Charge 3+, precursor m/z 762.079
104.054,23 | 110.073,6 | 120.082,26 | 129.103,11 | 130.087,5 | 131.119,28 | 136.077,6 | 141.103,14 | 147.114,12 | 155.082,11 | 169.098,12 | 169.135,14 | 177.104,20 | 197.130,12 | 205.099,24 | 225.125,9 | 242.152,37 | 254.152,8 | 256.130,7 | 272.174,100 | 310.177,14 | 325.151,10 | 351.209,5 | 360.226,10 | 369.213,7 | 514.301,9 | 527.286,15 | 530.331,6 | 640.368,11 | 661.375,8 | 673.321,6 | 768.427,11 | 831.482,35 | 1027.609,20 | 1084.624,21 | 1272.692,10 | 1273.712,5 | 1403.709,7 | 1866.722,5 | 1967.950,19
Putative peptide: LQPGSTIAIMGMGPVGLMAVAAAK [90%]
Modifications: none
Elemental formula: C100H174N26O28S3
Calculated mass: 2283.2153 Da
Species: Bacillus subtilis
Neutral mass: 2283.215 Da
Order not fixed by the main ion series: L1-Q2, P3-A8, G11-M12, P14-V15, G16-L17, A19-V20
Annotated peaks: 147.11 y1; 360.23 y4; 530.33 y6; 661.38 y7; 831.48 y9; 1027.61 y11; 514.30 y11++; 1084.62 y12; 1272.69 y14; 1403.71 y15; 242.15 b2; 768.43 b8; 129.10 y1-H2O; 130.09 y1-NH3; 225.13 b2-NH3; 254.15 GPV internal; 527.29 PGSTIA internal; 104.05 immonium M

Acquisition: Source organism: Bacillus subtilis subsp. subtilis str. 168. Sample conditions: strain: 168. Digestion enzyme: trypsin. Instrument of acquisition: Q Exactive.